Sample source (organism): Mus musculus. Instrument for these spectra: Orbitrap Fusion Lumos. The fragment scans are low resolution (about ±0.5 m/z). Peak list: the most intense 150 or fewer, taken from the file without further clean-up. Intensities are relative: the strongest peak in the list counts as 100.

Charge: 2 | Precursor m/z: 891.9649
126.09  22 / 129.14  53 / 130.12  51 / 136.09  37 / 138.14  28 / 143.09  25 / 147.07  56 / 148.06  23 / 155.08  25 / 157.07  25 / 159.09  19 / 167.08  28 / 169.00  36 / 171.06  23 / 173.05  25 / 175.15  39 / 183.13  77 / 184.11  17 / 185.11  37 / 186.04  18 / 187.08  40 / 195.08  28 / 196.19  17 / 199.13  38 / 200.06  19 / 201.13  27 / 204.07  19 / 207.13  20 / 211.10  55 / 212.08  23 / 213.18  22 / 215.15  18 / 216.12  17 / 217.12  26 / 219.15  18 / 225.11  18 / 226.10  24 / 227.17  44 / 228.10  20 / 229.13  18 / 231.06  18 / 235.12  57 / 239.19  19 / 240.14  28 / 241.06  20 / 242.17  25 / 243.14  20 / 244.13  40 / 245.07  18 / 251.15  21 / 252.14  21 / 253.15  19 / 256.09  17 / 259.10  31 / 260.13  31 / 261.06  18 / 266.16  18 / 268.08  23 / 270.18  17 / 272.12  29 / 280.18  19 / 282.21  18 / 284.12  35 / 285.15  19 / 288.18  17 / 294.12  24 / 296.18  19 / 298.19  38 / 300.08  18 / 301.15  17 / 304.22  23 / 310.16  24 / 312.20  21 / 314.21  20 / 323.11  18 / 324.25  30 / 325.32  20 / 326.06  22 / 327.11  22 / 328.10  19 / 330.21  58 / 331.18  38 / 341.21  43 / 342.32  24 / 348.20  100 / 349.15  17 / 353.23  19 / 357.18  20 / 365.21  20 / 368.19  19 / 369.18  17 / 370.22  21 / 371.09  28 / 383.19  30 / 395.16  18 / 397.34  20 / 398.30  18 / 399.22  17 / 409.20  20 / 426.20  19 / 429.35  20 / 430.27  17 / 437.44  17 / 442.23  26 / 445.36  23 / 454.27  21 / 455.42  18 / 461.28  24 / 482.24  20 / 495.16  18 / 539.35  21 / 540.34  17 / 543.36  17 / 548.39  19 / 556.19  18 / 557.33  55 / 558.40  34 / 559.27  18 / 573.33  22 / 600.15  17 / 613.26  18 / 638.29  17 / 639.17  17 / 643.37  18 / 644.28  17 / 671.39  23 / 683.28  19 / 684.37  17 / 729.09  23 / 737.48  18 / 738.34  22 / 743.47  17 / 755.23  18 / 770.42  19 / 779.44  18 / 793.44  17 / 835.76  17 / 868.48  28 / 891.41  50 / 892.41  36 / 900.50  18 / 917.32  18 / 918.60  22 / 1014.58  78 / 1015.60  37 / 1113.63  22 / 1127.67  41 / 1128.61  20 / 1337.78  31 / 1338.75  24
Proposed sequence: LPHPILPFSGS[Phospho]PEALK
Certainty: probable, 95%
Modifications: phosphorylation on S11
Molecular formula: C81H128N19O24P
Monoisotopic mass: 1781.9117 Da
Error: +2.0 ppm
Share of listed intensity explained: 22%
Source protein: FYVE, RhoGEF and PH domain-containing protein 6 (Fgd6, Q69ZL1)
Species: Mus musculus
Observed mass: 1781.915 Da
Residues the ladder does not order: L1-P2, P7-F8, S9-S11, P12-L15
Identified fragments: 147.07: y1+; 557.33: y5+; 868.48: y8+; 211.10: b2+; 348.20: b3+; 445.36: b4+; 671.39: b6+; 129.14: y1-H2O+; 242.17: y2-H2O+; 314.21: y3-NH3+; 442.23: y4-H2O+; 539.35: y5-H2O+; 683.28: y7-H3PO4+; 770.42: y8-H3PO4+; 1014.58: y10-H3PO4+; 1127.67: y11-H3PO4+; 1337.78: y13-H3PO4+; 330.21: b3-H2O+; 183.13: a2+; 643.37: a6+; 1015.60: y10-H3PO4+ isotope